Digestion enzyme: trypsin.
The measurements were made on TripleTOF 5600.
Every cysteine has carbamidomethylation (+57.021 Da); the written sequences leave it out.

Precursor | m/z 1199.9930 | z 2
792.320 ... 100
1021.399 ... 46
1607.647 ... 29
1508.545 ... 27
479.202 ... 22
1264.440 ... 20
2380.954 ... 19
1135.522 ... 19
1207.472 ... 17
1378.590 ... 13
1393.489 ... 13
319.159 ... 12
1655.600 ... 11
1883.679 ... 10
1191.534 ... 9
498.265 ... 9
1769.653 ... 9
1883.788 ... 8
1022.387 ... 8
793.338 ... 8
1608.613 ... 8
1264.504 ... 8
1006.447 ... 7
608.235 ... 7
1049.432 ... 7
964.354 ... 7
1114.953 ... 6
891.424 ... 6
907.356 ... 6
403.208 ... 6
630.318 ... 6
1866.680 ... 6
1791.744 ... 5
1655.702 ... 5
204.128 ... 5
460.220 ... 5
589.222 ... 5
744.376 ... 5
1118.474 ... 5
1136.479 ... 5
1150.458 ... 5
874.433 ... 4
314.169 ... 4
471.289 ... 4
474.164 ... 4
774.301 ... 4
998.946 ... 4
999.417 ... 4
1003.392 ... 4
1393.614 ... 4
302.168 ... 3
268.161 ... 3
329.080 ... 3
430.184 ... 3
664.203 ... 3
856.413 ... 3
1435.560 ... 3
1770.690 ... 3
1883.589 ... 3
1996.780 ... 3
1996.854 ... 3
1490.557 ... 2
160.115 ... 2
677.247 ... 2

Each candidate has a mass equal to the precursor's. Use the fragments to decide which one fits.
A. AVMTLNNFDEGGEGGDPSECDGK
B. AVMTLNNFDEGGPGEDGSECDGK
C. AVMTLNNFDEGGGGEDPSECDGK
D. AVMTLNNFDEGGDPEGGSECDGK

A, which is AVMTLNNFDEGGEGGDPSECDGK.

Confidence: near certain, 99%
Annotation: y3 (319.159) | b4 (403.208) | internal MTLN (460.220) | internal PSEC (474.164) | b5-H2O (498.265) | y5 (608.235) | b6 (630.318) | y6-H2O (677.247) | b7 (744.376) | y7-H2O (774.301) | y7 (792.320) | b8 (891.424) | y8 (907.356) | y9 (964.354) | y10-H2O (1003.392) | b9 (1006.447) | y10 (1021.399) | y20^2+ (1049.432) | y21^2+ (1114.953) | b10-NH3 (1118.474) | b10 (1135.522) | y12 (1207.472) | b13 (1378.590) | y14 (1393.489) | y15-H2O (1490.557) | y15 (1508.545) | b16 (1607.647) | y16 (1655.600) | y17 (1769.653) | b18 (1791.744) | y18-NH3 (1866.680) | y18 (1883.679) | y19 (1996.780)